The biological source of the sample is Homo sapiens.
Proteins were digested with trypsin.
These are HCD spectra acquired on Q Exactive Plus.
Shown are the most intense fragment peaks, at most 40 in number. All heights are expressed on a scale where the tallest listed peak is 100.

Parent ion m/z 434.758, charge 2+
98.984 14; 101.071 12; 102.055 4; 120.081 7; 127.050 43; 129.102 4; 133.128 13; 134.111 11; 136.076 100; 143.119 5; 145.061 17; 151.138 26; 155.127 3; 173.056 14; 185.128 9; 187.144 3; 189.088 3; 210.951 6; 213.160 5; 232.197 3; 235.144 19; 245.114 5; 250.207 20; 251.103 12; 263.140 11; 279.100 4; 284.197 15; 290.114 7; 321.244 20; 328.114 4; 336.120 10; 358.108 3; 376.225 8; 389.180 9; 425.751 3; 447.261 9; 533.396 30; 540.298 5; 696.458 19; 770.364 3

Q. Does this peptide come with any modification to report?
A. Yes, it bears a SILAC label on K8.

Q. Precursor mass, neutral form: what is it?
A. 867.501 Da, from (m/z − 1.00728) × 2.

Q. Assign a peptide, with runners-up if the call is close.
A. GDYVLAVK[Label:2H(4)] 0.99

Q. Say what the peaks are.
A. 133.13 y1-18; 134.11 y1-17; 136.08 Imm-Y; 145.06 a2; 151.14 y1; 173.06 b2; 185.13 internal LA; 213.16 internal VL; 232.20 y2-18; 235.14 internal YV-28; 250.21 y2; 251.10 internal DY-28; 263.14 internal YV; 279.10 internal DY; 284.20 internal VLA; 321.24 y3; 336.12 b3; 376.23 internal YVL; 425.75 parent-18^2+; 447.26 internal YVLA; 533.40 y5; 696.46 y6

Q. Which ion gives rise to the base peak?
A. The m/z 136.076 peak is Imm-Y, meaning the immonium ion of tyrosine.

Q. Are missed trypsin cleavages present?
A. No, none.